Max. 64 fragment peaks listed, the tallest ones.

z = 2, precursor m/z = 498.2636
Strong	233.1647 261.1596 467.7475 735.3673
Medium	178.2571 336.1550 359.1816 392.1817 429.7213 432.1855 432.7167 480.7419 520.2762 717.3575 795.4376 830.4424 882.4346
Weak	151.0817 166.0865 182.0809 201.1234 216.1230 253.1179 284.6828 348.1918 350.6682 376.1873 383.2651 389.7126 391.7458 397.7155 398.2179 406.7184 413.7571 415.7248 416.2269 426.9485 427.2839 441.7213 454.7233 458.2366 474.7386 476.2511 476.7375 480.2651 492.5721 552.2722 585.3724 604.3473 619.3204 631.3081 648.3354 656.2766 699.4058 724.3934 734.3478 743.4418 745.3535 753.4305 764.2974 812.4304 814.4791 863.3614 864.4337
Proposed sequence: IFSQKPEF - 99%
Modifications: none
Formula: C48H70N10O13
Explained intensity: 61%
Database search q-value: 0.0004
Protein's organism: Homo sapiens
Matched peaks: 166.0865 [y_1], 233.1647 [a_2], 261.1596 [b_2], 348.1918 [b_3], 359.1816 [y_6-H2O++], 392.1817 [y_3], 406.7184 [b_7-H2O++], 415.7248 [b_7++], 432.7167 [y_7-H2O++], 441.7213 [y_7++], 458.2366 [b_4-H2O], 476.2511 [b_4], 520.2762 [y_4], 604.3473 [b_5], 631.3081 [y_5-NH3], 648.3354 [y_5], 717.3575 [y_6-H2O], 735.3673 [y_6], 812.4304 [b_7-H2O], 830.4424 [b_7], 882.4346 [y_7]

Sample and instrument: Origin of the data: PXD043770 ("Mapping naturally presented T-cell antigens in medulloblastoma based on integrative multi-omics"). Sample source (organism): Homo sapiens. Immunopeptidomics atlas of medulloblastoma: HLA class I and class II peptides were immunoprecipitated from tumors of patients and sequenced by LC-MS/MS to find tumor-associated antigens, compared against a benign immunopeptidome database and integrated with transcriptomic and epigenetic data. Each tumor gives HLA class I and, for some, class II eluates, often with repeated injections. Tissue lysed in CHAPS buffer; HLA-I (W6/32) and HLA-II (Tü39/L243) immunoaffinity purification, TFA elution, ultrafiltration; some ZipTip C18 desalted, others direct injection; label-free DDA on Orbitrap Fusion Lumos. Sample preparation did not include digestion with a protease. The fragmentation method was CID, and the measurements were made on Orbitrap Fusion Lumos.